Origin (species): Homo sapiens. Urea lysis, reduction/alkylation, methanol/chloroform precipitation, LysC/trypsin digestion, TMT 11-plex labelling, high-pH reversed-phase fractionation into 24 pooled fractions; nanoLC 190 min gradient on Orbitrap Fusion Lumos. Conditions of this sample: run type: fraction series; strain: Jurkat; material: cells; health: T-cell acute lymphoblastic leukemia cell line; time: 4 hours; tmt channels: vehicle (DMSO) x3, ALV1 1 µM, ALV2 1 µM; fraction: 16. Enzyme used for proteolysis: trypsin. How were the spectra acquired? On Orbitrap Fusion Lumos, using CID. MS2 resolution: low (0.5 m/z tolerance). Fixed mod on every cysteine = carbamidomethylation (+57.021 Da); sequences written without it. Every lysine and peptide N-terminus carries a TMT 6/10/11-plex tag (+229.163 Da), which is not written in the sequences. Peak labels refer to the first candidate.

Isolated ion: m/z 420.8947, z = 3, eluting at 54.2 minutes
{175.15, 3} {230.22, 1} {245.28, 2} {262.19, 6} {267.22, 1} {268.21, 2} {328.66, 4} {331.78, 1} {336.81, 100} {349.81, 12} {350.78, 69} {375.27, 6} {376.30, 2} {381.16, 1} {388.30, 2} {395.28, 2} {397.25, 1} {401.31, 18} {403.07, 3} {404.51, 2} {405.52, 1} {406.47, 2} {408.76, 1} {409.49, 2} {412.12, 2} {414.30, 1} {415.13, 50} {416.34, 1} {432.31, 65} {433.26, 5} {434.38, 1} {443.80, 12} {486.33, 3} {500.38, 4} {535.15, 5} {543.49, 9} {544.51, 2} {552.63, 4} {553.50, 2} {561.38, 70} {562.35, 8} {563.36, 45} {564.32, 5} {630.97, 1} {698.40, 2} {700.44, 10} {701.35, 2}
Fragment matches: 175.15 y1+; 262.19 y2+; 375.27 y3+; 432.31 y4+; 561.38 y5+; 698.40 y6+; 349.81 y6++; 563.36 b2+; 700.44 b3+; 350.78 b3++; 443.80 b5++; 500.38 b6++; 376.30 y3+ 13C; 433.26 y4+ 13C; 562.35 y5+ 13C; 564.32 b2+ 13C; 701.35 b3+ 13C
Proposed sequence: WFHEGLSR
Posterior probability: 99%
Mass error: +0.7 ppm
Backbone bonds with an ion: 6 of 7
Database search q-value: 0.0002
Protein: GRB2-related adapter protein 2 (GRAP2, O75791)
Position in protein: 58-65
Protein's organism: Homo sapiens
Observed mass: 1259.662 Da
Residues the ladder does not order: W1-F2